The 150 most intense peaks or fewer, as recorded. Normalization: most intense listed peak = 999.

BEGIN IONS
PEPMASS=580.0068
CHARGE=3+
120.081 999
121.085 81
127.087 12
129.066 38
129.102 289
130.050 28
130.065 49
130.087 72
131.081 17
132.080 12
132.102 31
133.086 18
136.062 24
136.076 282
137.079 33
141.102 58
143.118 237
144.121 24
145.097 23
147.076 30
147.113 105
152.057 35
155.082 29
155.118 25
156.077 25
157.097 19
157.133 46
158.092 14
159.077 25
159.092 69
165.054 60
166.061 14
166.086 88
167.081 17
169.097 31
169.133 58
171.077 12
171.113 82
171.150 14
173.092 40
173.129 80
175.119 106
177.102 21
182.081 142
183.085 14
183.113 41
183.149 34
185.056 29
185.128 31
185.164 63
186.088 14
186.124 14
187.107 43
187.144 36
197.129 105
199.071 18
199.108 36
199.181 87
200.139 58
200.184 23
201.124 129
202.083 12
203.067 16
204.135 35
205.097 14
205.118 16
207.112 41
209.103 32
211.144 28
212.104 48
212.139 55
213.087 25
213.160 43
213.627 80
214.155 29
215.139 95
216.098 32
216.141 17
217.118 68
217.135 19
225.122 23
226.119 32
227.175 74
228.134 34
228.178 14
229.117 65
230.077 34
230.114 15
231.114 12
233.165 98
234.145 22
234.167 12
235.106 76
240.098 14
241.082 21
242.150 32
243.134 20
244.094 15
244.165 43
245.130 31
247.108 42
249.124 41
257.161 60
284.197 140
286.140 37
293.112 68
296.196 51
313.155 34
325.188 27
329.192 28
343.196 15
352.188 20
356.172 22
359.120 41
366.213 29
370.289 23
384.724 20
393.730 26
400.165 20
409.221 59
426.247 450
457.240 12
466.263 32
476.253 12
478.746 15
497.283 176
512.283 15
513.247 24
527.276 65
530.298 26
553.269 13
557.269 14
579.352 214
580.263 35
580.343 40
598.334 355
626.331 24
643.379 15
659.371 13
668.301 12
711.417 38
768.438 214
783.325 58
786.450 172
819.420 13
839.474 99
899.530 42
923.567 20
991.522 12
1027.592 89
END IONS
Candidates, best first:
* (+57.02)-AKPVVSFIAGITAPPGR (tentative, 60%)
* AK(+57.02)PVVSFIAGITAPPGR (doubtful, 5%)
Ion assignments for the first candidate: 120.08 b2-H2O^2+, 129.07 b1, 158.09 y1-NH3, 169.10 b3-NH3^2+, 175.12 y1, 213.63 y4^2+, 242.15 IAG internal, 257.16 b2, 296.20 PVV internal, 329.19 y3, 343.20 AGIT internal, 384.72 y8^2+, 393.73 b7^2+, 409.22 y4-NH3, 426.25 y4, 497.28 y5, 530.30 PVVSF internal, 598.33 y6, 643.38 PVVSFI internal, 711.42 y7, 768.44 y8, 786.45 b7, 839.47 y9, 899.53 b8, 1027.59 b10

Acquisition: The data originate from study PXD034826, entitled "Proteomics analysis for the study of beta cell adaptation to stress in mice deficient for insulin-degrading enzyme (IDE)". Sampled organism(s): Mus musculus. Recorded for this sample: strain: NOD; material: pancreatic islets. Protease used: trypsin. Tandem mass spectra were obtained on timsTOF. These are deconvoluted peaks, so an ion of higher charge, the precursor included, can appear at its 1+ m/z.